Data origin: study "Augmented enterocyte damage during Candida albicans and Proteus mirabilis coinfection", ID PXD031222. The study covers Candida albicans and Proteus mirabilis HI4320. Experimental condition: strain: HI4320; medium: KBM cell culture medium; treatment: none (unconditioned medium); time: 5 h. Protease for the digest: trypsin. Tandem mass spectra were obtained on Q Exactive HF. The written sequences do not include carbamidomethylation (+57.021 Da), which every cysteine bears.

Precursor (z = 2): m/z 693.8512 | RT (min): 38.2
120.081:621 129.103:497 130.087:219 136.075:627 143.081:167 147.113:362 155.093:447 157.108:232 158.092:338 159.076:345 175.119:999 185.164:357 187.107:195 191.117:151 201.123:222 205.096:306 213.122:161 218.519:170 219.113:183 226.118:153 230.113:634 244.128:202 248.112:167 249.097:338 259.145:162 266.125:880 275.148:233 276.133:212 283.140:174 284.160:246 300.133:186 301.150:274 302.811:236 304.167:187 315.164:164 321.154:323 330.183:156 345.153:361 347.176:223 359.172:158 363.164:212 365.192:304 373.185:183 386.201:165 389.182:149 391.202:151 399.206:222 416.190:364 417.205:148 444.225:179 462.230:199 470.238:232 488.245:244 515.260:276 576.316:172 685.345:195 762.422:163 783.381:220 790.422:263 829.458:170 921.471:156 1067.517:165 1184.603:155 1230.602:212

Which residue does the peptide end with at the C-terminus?
Arginine, R.

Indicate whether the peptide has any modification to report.
Nope.

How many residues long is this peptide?
Residues: 11.

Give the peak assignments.
175.12 y1 +R, 783.38 y6, 1067.52 y9 +NAV, 1230.60 y10 +Y, 790.42 b7, 921.47 b8 +M, 157.11 y1-18, 158.09 y1-17, 321.15 y2-17, 762.42 a7, 685.35 p-17^2, 359.17 internal-VMQ, 136.08 imm(Y)

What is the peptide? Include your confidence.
{"RYNAVSVMQYR": "99%"}